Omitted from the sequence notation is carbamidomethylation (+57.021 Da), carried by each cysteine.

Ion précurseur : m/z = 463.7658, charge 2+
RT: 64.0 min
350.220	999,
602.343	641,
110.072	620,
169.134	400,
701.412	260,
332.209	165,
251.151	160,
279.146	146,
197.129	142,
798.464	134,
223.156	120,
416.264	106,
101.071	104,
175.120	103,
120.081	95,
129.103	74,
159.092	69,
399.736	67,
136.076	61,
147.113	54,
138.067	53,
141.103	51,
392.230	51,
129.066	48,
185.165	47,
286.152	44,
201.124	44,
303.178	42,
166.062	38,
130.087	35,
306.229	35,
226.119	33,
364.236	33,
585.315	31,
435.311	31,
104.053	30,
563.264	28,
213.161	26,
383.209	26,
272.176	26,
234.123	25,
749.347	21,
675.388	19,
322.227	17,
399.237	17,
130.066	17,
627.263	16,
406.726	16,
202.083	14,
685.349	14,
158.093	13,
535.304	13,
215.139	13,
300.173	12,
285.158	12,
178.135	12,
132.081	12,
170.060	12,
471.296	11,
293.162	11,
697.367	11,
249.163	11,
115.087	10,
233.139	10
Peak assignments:
175.120,y1
303.178,y2
416.264,y3
602.343,y4
701.412,y5
798.464,y6
399.736,y6++
129.066,b2
226.119,b3
158.093,y1-NH3
286.152,y2-NH3
399.237,y3-NH3
585.315,y4-NH3
293.162,y4-NH3++
101.071,a2
383.209,internal-PVW
159.092,imm(W)
Ranked matches: {"GAPVWLQR": "near certain, 99%"}
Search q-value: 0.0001
Measured neutral mass: 925.517 Da
Residues whose order the peaks leave open: G1-A2

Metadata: Derived from Bombyx mori. Sample conditions: material: whole animal; time: pupa, day 3 post-pupation; stage: pupa. Cleaved with trypsin. Mass spectrometer: Orbitrap Exploris 480. Fragmentation method: HCD.